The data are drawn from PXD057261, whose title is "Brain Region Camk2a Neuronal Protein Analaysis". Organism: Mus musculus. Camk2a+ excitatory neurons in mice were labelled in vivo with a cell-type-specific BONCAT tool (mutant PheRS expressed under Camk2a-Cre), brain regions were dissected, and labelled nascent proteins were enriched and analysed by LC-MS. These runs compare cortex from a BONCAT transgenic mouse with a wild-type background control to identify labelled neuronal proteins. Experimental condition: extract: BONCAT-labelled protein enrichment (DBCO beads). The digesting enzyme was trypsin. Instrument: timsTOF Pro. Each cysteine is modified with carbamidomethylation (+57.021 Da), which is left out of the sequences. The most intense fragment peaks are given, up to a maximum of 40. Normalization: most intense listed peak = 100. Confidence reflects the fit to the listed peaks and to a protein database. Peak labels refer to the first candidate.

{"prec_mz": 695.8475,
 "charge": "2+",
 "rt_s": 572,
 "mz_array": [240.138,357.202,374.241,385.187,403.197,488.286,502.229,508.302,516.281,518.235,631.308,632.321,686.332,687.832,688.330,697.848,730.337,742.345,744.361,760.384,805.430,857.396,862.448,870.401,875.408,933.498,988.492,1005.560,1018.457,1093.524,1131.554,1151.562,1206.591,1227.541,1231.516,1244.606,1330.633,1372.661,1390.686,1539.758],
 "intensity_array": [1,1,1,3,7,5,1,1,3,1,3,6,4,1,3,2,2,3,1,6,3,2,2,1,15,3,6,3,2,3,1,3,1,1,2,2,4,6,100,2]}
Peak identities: 374.241 [y3 +LNK], 632.321 [y5 +EE], 760.384 [y6 +Q], 875.408 [y7 +D], 988.492 [y8 +I], 1151.562 [y9 +Y], 403.197 [b3 +[-18.0106]-EKY], 516.281 [b4 +I], 631.308 [b5 +D], 857.396 [y7-H2O], 385.187 [b3-H2O], 742.345 [b6-NH3], 870.401 [b7-H2O], 1227.541 [b10-NH3], 488.286 [a4], 1390.686 [prec]
First choice: [-18.0106]-EKYIDQEELNK
Confidence: likely
Alternative assignments: none
Observed mass: 1389.680 Da